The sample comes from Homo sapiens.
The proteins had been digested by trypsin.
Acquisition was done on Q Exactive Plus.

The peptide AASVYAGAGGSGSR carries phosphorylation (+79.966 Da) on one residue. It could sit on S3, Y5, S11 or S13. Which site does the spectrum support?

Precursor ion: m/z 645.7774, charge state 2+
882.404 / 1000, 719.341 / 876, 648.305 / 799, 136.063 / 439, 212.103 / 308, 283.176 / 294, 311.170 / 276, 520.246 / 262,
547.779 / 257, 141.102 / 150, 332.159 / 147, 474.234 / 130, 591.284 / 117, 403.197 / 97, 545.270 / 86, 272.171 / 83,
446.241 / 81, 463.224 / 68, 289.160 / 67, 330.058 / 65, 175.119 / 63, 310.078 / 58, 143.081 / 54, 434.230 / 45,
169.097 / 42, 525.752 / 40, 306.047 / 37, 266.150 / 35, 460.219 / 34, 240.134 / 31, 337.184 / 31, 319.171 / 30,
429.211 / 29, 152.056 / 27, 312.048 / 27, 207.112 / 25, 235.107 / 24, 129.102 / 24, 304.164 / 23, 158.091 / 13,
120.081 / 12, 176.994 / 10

Compatible with b3 at 310.078 and y10 at 882.404: S3. Not compatible: Y5. Judged by y8 at 648.305, y9 at 719.341 and y10 at 882.404, the fit is to S3 and not to S11. y8 at 648.305, y9 at 719.341 and y10 at 882.404 can be matched with the modification on S3, but not with it on S13. The residue carrying it is S3: AAS(+79.97)VYAGAGGSGSR.

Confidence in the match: 99%
Annotated peaks:
b2	143.081
y1-17	158.091
y1	175.119
YA-28 internal	207.112
b3-98	212.103
YA internal	235.107
b3	310.078
b4-98	311.170
y3	319.171
y5	463.224
b5-98	474.234
y6	520.246
y12-98^2	525.752
b6-98	545.270
y7	591.284
y8	648.305
y9	719.341
y10	882.404